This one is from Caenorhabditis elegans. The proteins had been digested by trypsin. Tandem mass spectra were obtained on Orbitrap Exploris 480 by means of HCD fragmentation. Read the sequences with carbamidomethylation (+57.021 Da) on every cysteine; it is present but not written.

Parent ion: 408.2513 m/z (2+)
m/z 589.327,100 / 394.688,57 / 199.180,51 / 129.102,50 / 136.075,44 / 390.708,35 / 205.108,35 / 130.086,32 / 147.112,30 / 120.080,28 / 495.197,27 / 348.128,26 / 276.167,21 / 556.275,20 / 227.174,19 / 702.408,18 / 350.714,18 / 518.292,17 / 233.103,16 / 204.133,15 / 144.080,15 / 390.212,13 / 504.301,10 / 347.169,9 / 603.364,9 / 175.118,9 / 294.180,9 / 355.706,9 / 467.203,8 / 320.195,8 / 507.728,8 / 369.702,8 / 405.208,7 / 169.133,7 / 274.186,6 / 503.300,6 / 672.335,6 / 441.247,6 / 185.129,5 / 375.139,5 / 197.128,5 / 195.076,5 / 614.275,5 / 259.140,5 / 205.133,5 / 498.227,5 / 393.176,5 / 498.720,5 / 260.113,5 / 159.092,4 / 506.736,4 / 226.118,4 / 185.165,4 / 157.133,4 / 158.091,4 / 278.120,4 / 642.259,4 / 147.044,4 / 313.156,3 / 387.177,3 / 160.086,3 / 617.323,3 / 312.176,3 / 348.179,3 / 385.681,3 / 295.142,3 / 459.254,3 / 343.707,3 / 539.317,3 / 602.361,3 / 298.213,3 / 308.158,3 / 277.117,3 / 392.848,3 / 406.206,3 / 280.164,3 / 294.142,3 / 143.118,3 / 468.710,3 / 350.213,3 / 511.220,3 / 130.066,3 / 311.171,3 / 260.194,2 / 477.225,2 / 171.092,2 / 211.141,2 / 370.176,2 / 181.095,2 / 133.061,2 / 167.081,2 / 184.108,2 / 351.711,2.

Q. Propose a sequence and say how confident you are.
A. LLALETR (prob. 0.99)

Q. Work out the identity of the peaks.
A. 158.091 = y1-NH3, 175.118 = y1, 199.180 = a2, 227.174 = b2, 259.140 = y2-NH3, 276.167 = y2, 298.213 = b3, 351.711 = y6²⁺, 405.208 = y3, 518.292 = y4, 589.327 = y5, 702.408 = y6

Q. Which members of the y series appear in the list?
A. y1, y2, y3, y4, y5 and y6.

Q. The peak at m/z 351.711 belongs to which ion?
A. The annotation at m/z 351.711 is y6²⁺, which stands for the last 6 residues (LALETR), charge 2+.

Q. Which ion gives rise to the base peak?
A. At m/z 589.327: y5, corresponding to the last 5 residues (ALETR), charge 1+.

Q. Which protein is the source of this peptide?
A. Mitochondrial proton/calcium exchanger protein (letm-1, Q9XVM0), residues 108 to 114.